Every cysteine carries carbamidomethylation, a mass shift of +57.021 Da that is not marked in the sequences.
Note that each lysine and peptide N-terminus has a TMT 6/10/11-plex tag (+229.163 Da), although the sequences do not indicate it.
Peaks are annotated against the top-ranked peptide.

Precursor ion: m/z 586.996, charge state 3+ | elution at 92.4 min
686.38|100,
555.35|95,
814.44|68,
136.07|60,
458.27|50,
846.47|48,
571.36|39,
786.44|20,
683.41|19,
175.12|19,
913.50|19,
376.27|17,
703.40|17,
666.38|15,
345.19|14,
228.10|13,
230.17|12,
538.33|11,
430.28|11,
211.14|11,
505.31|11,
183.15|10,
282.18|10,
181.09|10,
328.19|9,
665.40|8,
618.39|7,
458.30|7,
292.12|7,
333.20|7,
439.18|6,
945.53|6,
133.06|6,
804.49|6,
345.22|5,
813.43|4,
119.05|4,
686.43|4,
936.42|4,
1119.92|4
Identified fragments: 175.12 y1 | 345.22 y3 | 458.30 y4 | 555.35 y5 | 683.41 y6 | 846.47 y7 | 945.53 y8 | 345.19 b1 | 458.27 b2 | 571.36 b3 | 686.38 b4 | 814.44 b5 | 913.50 b6 | 328.19 y3-NH3 | 538.33 y5-NH3 | 666.38 y6-NH3 | 430.28 a2 | 786.44 a5 | 183.15 int. PL-CO | 211.14 int. PL | 282.18 int. PLA | 292.12 int. YQ | 136.07 imm Y | 230.17 cleaved tag
Matches:
* DILDQVYQPLAVR 99%
Modifications: only the fixed ones | Molecular formula: C77[13C]4H132N19[15N]O23 | Monoisotopic mass: 1757.9879 Da | Share of listed intensity explained: 84% | Backbone bonds with an ion: 11 of 12 | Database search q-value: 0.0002 | From protein: Transport and Golgi organization protein 6 homolog (Tango6, Q8C3S2) | Species: Mus musculus | Order not shown by the fragments: A11-V12

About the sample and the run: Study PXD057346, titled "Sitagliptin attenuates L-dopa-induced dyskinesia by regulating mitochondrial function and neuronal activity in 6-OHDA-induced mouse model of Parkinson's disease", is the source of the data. The material is from Mus musculus. Sample details: run type: fraction series; material: striatum; mixed conditions: vehicle + L-dopa and sitagliptin + L-dopa; fraction: fraction 05. The peptides come from proteins digested with trypsin. How were the spectra acquired? On Orbitrap Exploris 240, using HCD.